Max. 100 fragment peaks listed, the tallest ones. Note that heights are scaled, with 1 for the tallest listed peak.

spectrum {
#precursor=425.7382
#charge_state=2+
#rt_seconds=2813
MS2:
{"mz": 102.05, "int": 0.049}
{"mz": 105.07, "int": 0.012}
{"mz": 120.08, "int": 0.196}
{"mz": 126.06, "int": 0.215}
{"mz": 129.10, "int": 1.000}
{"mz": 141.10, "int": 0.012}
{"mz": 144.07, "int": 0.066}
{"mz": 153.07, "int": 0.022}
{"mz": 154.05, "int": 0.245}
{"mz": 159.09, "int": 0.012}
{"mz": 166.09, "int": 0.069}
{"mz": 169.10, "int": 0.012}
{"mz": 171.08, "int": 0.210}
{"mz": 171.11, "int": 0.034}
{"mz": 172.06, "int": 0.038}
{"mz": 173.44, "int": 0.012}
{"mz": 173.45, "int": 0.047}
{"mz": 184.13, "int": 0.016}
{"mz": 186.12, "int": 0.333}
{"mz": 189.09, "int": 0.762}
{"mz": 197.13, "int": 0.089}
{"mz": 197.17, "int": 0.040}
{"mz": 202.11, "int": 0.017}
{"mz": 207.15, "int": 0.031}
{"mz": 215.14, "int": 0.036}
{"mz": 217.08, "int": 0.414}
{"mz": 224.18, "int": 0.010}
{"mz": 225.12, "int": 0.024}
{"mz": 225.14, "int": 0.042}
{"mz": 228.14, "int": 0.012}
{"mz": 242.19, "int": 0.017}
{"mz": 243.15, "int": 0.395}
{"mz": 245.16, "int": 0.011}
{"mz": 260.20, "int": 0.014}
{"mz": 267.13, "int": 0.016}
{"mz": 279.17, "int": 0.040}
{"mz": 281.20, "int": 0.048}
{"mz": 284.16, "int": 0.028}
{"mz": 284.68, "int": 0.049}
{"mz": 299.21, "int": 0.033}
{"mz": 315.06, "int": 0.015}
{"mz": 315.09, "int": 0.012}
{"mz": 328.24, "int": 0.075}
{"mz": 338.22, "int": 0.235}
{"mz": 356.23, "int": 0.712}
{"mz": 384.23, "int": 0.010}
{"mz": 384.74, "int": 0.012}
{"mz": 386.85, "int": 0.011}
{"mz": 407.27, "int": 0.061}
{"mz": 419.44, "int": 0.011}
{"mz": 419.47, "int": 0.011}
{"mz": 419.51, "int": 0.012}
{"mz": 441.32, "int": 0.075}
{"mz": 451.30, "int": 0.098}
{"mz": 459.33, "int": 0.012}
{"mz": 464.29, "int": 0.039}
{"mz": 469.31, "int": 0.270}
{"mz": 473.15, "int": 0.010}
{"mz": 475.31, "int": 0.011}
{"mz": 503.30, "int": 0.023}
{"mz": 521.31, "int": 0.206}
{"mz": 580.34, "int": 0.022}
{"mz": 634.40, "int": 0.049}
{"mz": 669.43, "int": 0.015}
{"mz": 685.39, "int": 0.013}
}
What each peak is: y1 166.09, y2 279.17, y3 407.27, y4 464.29, y5 521.31, y6 634.40, b2 217.08, b7 685.39, a2 189.09, int IGG 228.14, int GGK 243.15, int GKI 299.21, int IGGK 356.23, immonium E 102.05, immonium F 120.08
Candidate: SEIGGKIF (very high)
Formula: C39H63N9O12
Mass error: +2.6 ppm
Matched intensity: 45%
Bond coverage: 6 of 7
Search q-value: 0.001
Protein match: Protein sel-1 homolog 3 (SEL1L3, Q68CR1)
Taxon: Homo sapiens
Order not shown by the fragments: S1-E2

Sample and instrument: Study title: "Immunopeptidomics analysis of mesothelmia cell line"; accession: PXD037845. Derived from Homo sapiens. Undigested sample; no protease applied. MS instrument: Orbitrap Fusion.